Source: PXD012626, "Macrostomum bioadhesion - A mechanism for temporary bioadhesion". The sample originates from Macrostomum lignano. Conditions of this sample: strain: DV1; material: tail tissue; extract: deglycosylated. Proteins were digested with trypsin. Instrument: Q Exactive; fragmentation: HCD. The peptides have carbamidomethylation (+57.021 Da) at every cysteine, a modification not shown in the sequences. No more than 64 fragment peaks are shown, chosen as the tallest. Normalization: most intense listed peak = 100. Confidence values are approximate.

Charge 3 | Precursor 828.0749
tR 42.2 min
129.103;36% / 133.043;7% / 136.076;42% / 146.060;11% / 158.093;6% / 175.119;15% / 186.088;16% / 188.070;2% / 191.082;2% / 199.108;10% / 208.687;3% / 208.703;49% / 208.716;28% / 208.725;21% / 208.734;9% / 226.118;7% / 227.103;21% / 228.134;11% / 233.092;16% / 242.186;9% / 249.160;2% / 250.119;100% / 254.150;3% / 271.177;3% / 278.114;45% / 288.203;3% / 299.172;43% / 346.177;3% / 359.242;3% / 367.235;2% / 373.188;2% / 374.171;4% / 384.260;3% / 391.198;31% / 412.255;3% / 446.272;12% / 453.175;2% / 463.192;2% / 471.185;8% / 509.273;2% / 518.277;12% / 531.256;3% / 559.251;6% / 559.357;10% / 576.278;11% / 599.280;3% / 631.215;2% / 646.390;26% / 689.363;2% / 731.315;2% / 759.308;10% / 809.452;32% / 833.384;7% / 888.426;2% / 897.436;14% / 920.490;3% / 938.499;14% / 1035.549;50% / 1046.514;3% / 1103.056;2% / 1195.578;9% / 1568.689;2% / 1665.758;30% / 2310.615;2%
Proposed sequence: NYINAIKPSGGGDCPEYSLSAIR, confident, 99%
Mods: only the fixed ones; Chemical formula: C107H168N30O36S; Precursor error: +2.8 ppm; Matched intensity: 73%; Bond coverage: 15 of 22; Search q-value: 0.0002; Order not fixed by the main ion series: N1-Y2, N4-A5, P8-D13
Assigned peaks: 250.119: a2+; 1035.549: y9+; 278.114: b2+; 299.172: int(INA); 136.076: immonium Y; 809.452: y7+; 391.198: b3+; 1665.758: y16+; 646.390: y6+; 227.103: int(PE); 186.088: int(NA); 175.119: y1+; 897.436: y17++; 938.499: y8+; 446.272: y4+; 518.277: y9++; 576.278: b5+; 228.134: int(IN); 199.108: int(PE-CO); 559.357: y5+; 1195.578: y10+; 242.186: int(IK); 471.185: int(PSGGGD); 133.043: immonium C(cam); 833.384: y16++; 158.093: y1-NH3+; 559.251: b5-NH3+; 374.171: b3-NH3+; 1046.514: y20++; 359.242: y3+; 271.177: y2-NH3+; 412.255: int(INAI); 920.490: y8-H2O+; 288.203: y2+; 1103.056: y21++; 888.426: y17-H2O++; 509.273: y9-H2O++; 689.363: b6+; 373.188: b3-H2O+